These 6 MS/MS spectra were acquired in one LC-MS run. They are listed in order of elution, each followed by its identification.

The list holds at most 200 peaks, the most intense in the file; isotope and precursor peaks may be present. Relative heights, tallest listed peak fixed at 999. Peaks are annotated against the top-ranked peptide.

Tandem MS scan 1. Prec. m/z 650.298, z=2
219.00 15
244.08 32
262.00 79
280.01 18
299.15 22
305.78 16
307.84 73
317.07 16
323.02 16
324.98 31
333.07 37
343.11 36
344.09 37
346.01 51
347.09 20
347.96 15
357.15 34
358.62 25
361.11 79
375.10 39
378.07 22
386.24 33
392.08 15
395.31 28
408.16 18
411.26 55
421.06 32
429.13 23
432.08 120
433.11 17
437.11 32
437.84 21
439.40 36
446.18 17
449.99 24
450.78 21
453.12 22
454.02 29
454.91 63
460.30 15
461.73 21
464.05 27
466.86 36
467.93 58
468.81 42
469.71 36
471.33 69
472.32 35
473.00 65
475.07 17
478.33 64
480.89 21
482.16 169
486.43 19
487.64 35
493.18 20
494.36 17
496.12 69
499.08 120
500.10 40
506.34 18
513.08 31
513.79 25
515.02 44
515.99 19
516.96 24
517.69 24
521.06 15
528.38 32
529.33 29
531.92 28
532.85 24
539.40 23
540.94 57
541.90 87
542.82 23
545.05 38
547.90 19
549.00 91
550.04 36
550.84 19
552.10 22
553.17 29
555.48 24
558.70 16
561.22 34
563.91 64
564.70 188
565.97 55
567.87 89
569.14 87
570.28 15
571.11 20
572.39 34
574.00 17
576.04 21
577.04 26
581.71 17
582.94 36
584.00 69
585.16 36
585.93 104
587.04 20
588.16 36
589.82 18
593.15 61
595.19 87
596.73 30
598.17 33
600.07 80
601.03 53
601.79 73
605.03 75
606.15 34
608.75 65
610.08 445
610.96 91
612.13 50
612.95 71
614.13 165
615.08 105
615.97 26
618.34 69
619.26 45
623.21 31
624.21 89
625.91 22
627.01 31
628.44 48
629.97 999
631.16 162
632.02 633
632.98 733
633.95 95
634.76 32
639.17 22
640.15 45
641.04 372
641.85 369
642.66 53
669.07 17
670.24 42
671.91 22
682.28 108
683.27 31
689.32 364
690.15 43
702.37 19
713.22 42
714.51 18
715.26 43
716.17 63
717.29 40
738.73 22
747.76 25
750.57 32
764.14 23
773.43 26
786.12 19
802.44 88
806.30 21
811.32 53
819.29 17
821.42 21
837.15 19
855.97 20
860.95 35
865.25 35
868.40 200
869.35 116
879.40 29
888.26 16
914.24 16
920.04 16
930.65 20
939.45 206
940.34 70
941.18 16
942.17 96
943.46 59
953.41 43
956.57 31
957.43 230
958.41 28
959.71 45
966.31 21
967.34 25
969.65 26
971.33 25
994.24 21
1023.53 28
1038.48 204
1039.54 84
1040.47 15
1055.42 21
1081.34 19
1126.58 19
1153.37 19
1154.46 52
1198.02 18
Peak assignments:
496.12,y4
595.19,y5
682.28,y6
811.32,y7
868.40,y8
939.45,y9
1038.48,y10
262.00,b2
361.11,b3
432.08,b4
967.34,b9
244.08,b2-H2O
343.11,b3-H2O
344.09,b3-NH3
641.04,prec-H2O++
433.11,b4 isotope
683.27,y6 isotope
869.35,y8 isotope
940.34,y9 isotope
1039.54,y10 isotope
Match: NM[Oxidation]VAGESVYGEK, probability 99%
Mods: oxidation on M2
Molecular formula: C54H86N14O21S
Calculated mass: 1298.5813 Da

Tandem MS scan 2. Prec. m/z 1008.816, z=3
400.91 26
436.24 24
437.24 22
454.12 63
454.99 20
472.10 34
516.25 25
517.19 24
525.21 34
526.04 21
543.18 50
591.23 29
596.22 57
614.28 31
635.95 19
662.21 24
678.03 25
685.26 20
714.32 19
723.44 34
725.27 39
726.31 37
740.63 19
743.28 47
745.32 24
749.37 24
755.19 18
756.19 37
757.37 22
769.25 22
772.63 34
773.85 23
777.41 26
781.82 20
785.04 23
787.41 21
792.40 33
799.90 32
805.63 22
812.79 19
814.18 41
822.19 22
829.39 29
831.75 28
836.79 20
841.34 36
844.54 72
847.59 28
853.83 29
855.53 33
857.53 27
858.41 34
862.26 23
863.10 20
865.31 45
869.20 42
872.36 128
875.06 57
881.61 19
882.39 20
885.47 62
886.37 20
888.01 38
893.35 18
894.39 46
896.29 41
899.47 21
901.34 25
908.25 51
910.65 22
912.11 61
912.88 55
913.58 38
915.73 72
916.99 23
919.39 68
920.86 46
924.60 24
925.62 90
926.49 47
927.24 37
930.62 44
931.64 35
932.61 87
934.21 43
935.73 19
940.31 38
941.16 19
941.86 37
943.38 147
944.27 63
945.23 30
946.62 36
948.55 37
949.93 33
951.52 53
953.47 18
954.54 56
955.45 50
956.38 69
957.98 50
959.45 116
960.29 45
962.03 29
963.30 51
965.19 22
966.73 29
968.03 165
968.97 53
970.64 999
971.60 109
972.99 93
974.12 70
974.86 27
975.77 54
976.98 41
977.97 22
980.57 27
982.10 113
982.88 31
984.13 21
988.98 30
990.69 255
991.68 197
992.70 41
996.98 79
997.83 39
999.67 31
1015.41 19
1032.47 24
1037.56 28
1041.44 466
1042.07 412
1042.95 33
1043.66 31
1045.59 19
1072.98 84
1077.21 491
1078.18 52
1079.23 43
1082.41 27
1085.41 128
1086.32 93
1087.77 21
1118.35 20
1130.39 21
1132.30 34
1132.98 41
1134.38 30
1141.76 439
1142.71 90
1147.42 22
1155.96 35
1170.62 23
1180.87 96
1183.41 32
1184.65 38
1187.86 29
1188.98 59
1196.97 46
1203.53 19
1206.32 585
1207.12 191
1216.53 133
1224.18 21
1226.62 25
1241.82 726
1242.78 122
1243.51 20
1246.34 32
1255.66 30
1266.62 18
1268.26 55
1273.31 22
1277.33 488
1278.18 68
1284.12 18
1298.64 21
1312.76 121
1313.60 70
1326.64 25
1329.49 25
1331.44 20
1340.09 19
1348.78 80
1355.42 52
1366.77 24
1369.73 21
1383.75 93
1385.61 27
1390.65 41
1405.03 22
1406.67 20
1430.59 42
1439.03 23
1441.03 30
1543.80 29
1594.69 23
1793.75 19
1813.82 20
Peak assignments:
1216.53,y11
1543.80,y14
970.64,y18++
1041.44,y20++
1077.21,y21++
1241.82,y24++
1277.33,y25++
1383.75,y28++
543.18,b6
872.36,b9
943.38,b10
1085.41,b12
1594.69,b17
944.27,b10 isotope
1086.32,b12 isotope
Match: EEAAAAEEAAAAPEAVLTLHADNFDDAIAK, probability 85%; or something unlisted, probability 15%
Mods: none
Molecular formula: C130H202N34O49
Calculated mass: 3023.4360 Da

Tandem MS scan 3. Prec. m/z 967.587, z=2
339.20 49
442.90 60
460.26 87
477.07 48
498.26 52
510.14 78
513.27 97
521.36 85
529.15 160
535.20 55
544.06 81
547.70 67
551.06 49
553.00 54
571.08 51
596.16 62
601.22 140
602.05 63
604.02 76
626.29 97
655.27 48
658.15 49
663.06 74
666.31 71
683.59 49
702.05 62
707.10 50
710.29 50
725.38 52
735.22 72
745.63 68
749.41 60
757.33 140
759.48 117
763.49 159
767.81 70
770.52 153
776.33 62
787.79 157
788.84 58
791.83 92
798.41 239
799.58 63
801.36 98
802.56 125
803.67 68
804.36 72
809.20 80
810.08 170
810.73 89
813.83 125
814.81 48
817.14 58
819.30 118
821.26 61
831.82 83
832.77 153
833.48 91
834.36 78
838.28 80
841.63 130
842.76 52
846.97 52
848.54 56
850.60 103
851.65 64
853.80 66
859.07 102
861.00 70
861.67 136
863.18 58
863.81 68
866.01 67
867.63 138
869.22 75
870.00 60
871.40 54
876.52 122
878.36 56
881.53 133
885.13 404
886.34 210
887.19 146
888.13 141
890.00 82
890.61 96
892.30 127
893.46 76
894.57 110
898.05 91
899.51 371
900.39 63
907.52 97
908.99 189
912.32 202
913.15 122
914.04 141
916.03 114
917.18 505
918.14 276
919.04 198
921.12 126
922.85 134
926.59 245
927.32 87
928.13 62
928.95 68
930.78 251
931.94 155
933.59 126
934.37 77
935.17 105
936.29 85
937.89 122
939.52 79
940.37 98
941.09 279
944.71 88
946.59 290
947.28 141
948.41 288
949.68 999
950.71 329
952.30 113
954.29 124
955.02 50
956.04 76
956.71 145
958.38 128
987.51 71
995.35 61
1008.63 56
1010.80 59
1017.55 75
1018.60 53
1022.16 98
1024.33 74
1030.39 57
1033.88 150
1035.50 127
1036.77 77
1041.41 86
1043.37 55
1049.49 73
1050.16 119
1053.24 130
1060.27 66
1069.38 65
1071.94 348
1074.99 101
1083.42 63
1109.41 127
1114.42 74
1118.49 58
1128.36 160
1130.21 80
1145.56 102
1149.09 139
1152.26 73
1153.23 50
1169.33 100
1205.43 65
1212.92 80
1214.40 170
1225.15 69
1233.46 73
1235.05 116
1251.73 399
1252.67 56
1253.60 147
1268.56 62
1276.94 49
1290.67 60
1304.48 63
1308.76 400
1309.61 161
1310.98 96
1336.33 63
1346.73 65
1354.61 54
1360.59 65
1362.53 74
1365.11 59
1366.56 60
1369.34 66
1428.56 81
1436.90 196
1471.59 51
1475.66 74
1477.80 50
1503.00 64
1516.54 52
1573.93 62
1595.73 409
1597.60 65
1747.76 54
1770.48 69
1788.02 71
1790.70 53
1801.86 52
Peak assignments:
460.26,y4
802.56,y7
899.51,y8
1041.41,y10
521.36,y10++
1251.73,y12
1308.76,y13
1436.90,y14
867.63,y17++
498.26,b5
626.29,b6
1035.50,b11
1346.73,b14
1573.93,b16
1788.02,b18
881.53,y8-H2O
1290.67,y13-H2O
666.31,b7-NH3
763.49,b8-NH3
876.52,b9-NH3
946.59,b10-H2O
1017.55,b11-H2O
803.67,y7 isotope
900.39,y8 isotope
1252.67,y12 isotope
1309.61,y13 isotope
Match: SLLALQGPLAAPTLQVLTK, probability 99%
Mods: none
Molecular formula: C89H156N22O25
Calculated mass: 1933.1612 Da

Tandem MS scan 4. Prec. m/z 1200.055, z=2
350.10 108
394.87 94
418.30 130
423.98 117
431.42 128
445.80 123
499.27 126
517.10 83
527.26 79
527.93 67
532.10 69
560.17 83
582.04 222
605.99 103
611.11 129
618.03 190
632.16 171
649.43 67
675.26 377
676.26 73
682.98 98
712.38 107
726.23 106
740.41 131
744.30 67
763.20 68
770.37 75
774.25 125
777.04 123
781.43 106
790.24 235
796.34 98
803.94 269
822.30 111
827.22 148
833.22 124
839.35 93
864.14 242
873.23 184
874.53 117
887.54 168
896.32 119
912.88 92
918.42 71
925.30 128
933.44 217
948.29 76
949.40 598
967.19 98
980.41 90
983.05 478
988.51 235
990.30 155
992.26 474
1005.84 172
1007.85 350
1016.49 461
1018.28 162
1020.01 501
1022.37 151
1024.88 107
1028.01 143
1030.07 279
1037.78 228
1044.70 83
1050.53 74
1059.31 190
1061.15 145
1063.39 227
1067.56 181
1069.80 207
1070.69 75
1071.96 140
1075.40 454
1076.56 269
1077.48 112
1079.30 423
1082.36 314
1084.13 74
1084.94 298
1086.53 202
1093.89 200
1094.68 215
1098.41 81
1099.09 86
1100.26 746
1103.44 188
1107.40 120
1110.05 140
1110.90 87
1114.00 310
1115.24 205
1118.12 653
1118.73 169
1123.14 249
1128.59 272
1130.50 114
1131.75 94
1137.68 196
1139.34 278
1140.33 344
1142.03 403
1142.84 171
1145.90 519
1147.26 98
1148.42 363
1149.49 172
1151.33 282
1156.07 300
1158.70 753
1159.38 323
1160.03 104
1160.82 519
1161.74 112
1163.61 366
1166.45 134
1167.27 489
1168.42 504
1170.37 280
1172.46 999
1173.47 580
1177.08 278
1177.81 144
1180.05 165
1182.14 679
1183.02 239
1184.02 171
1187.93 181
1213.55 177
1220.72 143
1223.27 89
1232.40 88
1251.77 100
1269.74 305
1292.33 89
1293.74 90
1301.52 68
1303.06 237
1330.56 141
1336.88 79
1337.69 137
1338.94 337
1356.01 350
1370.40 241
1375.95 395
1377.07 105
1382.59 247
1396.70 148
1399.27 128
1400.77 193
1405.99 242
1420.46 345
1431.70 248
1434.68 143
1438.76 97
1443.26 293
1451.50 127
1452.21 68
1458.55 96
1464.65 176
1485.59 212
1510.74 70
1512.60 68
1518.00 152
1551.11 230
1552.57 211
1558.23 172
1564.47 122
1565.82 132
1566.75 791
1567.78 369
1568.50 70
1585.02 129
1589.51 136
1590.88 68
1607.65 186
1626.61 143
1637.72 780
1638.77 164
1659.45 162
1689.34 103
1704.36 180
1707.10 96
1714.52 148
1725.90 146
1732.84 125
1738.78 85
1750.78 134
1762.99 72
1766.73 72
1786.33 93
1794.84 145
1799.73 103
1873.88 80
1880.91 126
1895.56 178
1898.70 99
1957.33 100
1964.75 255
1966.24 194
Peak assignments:
418.30,y4
517.10,y5
675.26,y7
774.25,y8
887.54,y9
988.51,y10
1075.40,y11
1336.88,y13
1451.50,y14
1566.75,y15
1637.72,y16
1750.78,y17
1100.26,y21++
649.43,b6
833.22,b8
948.29,b9
1063.39,b10
1512.60,b14
532.10,b5-H2O
744.30,b7-H2O
1159.38,b11-H2O
1607.65,b15-H2O
676.26,y7 isotope
1076.56,y11 isotope
1567.78,y15 isotope
1638.77,y16 isotope
Match: EASDM[Oxidation]VLADDNFSTIVSAVGEGR, probability 90%
Mods: oxidation on M5
Molecular formula: C99H159N27O40S
Calculated mass: 2398.0958 Da

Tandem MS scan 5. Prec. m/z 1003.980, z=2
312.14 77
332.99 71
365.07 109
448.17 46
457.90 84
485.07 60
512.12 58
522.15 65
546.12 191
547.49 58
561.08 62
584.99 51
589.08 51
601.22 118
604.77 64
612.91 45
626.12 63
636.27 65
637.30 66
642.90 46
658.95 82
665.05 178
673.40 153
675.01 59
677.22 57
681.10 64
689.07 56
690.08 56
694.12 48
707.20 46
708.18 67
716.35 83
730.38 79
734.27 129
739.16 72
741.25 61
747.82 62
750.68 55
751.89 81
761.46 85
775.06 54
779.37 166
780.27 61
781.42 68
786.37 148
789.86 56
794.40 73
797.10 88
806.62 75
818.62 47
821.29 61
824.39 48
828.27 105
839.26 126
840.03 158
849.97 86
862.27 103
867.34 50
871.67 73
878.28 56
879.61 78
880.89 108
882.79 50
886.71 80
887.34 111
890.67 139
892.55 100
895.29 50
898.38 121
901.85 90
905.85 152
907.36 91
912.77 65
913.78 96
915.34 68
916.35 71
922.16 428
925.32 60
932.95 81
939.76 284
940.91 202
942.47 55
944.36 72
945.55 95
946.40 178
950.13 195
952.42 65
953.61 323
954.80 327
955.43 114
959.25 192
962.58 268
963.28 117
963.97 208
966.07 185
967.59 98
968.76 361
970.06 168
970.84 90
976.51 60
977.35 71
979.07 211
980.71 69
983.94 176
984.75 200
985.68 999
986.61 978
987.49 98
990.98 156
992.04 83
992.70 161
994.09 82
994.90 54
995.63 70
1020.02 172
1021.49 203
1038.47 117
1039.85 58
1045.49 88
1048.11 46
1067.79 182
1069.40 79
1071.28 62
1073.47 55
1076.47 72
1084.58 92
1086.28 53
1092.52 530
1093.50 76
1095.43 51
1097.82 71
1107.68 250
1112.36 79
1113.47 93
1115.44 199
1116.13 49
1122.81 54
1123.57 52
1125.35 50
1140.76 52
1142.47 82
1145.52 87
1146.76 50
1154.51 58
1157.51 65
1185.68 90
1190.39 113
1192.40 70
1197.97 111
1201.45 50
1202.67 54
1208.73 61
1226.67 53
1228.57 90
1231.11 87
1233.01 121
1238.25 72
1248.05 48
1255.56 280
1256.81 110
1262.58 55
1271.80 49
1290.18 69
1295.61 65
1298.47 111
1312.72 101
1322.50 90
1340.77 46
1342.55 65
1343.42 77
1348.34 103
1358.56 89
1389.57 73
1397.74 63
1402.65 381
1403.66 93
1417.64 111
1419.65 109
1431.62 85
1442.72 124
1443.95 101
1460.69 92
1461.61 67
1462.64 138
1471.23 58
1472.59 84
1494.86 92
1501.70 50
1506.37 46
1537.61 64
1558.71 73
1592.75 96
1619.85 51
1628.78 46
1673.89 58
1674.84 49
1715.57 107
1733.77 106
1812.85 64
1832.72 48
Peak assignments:
779.37,y6
892.55,y7
1021.49,y8
1092.52,y9
1255.56,y10
1402.65,y11
1501.70,y12
1558.71,y13
880.89,y15++
915.34,b8
1115.44,b10
1228.57,b11
1342.55,b12
734.27,b7-H2O
780.27,y6 isotope
1093.50,y9 isotope
1403.66,y11 isotope
Match: FVSDGVFYAELNEM[Oxidation]LTR, probability 99%
Mods: oxidation on M14
Molecular formula: C90H135N21O29S
Calculated mass: 2005.9455 Da

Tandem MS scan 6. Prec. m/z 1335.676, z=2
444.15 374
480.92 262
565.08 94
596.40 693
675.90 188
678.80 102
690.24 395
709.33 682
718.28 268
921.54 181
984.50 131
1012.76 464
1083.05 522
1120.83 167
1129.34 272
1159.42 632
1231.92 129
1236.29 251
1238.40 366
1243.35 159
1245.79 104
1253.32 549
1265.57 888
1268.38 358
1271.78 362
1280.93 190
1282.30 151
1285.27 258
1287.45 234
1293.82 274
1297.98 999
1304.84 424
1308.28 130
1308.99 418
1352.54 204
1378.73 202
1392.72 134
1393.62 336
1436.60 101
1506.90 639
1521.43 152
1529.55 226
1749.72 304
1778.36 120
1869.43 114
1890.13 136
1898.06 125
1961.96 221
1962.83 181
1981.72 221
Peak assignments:
596.40,y6
709.33,y7
921.54,y9
1392.72,y14
1890.13,y19
1393.62,b13
1521.43,b15
1749.72,b17
1961.96,b19
1962.83,b19 isotope
Match: GFM[Oxidation]ADDQLAEALDGADLVIIPAGVPR, probability 90%
Mods: oxidation on M3
Molecular formula: C117H188N30O39S
Calculated mass: 2669.3371 Da

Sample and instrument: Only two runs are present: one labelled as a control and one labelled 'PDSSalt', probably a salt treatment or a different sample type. Digested with trypsin. The fragments were produced by CID. The fragment scans are low resolution (about ±0.5 m/z).